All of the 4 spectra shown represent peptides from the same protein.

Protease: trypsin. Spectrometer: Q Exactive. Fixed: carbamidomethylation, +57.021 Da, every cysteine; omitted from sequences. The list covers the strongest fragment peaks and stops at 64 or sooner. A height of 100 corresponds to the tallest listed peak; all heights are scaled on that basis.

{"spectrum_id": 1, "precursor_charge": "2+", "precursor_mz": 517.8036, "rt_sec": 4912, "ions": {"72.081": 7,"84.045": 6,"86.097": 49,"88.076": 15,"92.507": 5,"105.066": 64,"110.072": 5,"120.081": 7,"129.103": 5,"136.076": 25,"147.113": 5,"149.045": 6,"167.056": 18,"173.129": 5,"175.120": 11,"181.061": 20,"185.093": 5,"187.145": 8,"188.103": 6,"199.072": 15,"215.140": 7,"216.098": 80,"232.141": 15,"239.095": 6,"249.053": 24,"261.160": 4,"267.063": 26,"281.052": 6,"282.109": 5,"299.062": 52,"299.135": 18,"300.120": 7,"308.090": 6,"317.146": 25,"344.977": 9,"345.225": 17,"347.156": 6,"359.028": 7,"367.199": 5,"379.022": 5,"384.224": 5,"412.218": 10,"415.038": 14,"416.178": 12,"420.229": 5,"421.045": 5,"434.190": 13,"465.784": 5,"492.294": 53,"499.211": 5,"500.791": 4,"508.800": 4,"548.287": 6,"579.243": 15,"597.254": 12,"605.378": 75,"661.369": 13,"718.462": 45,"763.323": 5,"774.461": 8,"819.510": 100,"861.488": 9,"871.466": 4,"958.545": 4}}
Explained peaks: 84.045 -> imm Q-NH3, 86.097 -> imm L/I, 120.081 -> imm F, 175.120 -> y1, 187.145 -> internal TL-CO, 188.103 -> a2, 199.072 -> b2-NH3, 215.140 -> internal TL, 216.098 -> b2, 232.141 -> y2, 261.160 -> internal LF, 299.135 -> b3-H2O, 300.120 -> b3-NH3, 317.146 -> b3, 345.225 -> y3, 412.218 -> b4-H2O, 492.294 -> y4, 508.800 -> parent-H2O++, 605.378 -> y5, 718.462 -> y6, 819.510 -> y7
Possible identities:
- SQTLLFLGR | 0.99

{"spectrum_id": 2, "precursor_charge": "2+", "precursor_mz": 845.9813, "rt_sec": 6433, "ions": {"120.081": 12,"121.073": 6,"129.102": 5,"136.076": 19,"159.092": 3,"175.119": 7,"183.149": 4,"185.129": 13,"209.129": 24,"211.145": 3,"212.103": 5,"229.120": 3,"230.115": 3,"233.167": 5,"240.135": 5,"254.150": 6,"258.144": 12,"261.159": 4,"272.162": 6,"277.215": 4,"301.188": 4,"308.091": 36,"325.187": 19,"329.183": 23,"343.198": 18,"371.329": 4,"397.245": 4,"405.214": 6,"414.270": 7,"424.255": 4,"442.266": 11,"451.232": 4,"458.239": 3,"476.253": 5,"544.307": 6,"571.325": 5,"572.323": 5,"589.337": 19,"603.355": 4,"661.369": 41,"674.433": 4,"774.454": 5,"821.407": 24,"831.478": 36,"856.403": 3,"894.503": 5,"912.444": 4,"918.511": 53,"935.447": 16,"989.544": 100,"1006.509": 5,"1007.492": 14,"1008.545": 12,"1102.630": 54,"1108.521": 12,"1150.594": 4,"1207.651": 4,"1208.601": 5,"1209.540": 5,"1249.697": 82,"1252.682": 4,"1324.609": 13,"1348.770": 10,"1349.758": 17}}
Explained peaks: 120.081 -> imm F, 175.119 -> y1, 183.149 -> internal LP-CO, 185.129 -> b2, 211.145 -> internal LP, 212.103 -> internal ASA-H2O, 230.115 -> internal ASA, 233.167 -> internal FI-CO, 240.135 -> internal SAV-H2O, 254.150 -> b3-H2O, 258.144 -> internal SAV, 261.159 -> internal FI, 272.162 -> b3, 325.187 -> b4-H2O, 329.183 -> internal ASAV, 343.198 -> b4, 405.214 -> internal SAVF, 414.270 -> a5, 424.255 -> b5-H2O, 442.266 -> b5, 451.232 -> y3, 571.325 -> b6-H2O, 589.337 -> b6, 661.369 -> y5, 774.454 -> y6, 831.478 -> y7, 918.511 -> y8, 989.544 -> y9, 1102.630 -> y10, 1249.697 -> y11, 1348.770 -> y12
Possible identities:
- IASAVFIASGLPIFER | 0.99

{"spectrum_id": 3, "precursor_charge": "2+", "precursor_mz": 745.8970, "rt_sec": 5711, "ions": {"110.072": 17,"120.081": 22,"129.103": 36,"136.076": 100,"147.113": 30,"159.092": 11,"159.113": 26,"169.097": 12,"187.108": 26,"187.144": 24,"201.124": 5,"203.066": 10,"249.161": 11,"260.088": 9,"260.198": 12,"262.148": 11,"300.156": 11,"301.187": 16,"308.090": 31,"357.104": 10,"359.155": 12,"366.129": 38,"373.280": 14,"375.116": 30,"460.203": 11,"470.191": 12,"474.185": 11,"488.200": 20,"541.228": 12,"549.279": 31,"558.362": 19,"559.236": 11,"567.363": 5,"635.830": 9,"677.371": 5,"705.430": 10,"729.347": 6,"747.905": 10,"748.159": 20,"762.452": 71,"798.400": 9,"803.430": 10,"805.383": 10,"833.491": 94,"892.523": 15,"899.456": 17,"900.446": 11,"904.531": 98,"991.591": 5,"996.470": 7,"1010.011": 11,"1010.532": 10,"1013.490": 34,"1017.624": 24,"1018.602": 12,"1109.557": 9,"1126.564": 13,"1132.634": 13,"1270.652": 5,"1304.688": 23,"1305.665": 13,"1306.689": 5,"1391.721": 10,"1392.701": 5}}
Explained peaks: 120.081 -> imm F, 129.103 -> y1-H2O, 147.113 -> y1, 159.113 -> a2, 169.097 -> b2-H2O, 187.108 -> b2, 260.088 -> internal SGD, 260.198 -> y2, 300.156 -> internal DLA, 359.155 -> b4, 373.280 -> y3, 375.116 -> internal SGDD, 474.185 -> b5, 558.362 -> y5, 705.430 -> y6, 729.347 -> b8, 762.452 -> y7, 833.491 -> y8, 904.531 -> y9, 1132.634 -> y11, 1304.688 -> y13, 1391.721 -> y14
Possible identities:
- VSGDDLAAGFGQLLK | 0.99

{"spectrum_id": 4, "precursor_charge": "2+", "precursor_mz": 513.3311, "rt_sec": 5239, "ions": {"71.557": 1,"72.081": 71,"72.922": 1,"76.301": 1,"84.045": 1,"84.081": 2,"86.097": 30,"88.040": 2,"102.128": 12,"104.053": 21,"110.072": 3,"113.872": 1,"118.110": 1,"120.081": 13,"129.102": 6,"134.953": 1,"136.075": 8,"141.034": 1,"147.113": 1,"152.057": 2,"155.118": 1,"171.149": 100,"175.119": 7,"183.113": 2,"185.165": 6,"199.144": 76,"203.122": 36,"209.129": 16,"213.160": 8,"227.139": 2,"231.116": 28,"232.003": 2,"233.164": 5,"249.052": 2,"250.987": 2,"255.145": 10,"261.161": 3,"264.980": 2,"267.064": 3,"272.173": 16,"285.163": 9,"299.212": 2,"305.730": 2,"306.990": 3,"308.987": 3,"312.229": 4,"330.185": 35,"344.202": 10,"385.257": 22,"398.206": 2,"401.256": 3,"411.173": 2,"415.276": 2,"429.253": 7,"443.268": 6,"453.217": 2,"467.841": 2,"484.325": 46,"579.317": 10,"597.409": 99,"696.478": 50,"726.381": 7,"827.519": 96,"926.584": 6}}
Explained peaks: 72.081 -> imm V, 86.097 -> imm L/I, 104.053 -> imm M, 171.149 -> a2, 175.119 -> y1, 185.165 -> internal VL-CO, 199.144 -> b2, 203.122 -> internal VM-CO, 213.160 -> internal VL, 231.116 -> internal VM, 255.145 -> y2-NH3, 272.173 -> y2, 312.229 -> internal VLV, 330.185 -> b3, 344.202 -> internal MVL, 385.257 -> y3, 401.256 -> a4, 429.253 -> b4, 443.268 -> internal VMVL, 484.325 -> y4, 597.409 -> y5, 696.478 -> y6, 827.519 -> y7, 926.584 -> y8
Possible identities:
- VVMVLVLPR | 0.99

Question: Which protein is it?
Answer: Serine protease inhibitor, putative (IscW_ISCW005088, B7PH24, Ixodes scapularis).

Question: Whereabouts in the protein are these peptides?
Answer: VSGDDLAAGFGQLLK (392-406), IASAVFIASGLPIFER (418-433), VVMVLVLPR (555-563), SQTLLFLGR (691-699).

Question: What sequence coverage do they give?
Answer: A total of 49 of 703 residues (7%).